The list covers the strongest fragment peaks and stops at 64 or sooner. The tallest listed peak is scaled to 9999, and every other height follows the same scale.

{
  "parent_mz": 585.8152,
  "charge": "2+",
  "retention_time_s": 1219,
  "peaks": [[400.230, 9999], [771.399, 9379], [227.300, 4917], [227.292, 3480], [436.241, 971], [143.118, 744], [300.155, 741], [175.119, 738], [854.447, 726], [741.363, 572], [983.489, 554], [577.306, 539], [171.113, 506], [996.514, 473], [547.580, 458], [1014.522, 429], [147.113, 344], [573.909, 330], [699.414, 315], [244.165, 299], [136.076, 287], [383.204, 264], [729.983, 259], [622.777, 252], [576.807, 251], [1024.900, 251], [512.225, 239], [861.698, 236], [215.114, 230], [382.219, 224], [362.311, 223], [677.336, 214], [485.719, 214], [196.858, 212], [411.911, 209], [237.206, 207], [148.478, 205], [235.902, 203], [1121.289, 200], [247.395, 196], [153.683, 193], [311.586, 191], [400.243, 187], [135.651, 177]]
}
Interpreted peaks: y1 (175.119); y4 (400.230); y8 2+ (436.241); b2 (171.113); b3 (300.155); b7 (771.399); b10 (996.514); y2-NH3 (215.114); y4-H2O (382.219); y4-NH3 (383.204); y7-NH3 (741.363); y8-NH3 (854.447); y9-NH3 (983.489); a2 (143.118); parent-H2O 2+ (576.807); parent-NH3 2+ (577.306)
Ranking:
1) GLELSRDPAGR: 80%
Neutral mass: 1169.616 Da

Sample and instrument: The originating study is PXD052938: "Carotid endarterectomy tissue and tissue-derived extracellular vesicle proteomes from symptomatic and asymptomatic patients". The sample was taken from Homo sapiens. The digestion used trypsin. Acquired on Orbitrap Exploris 480 with HCD.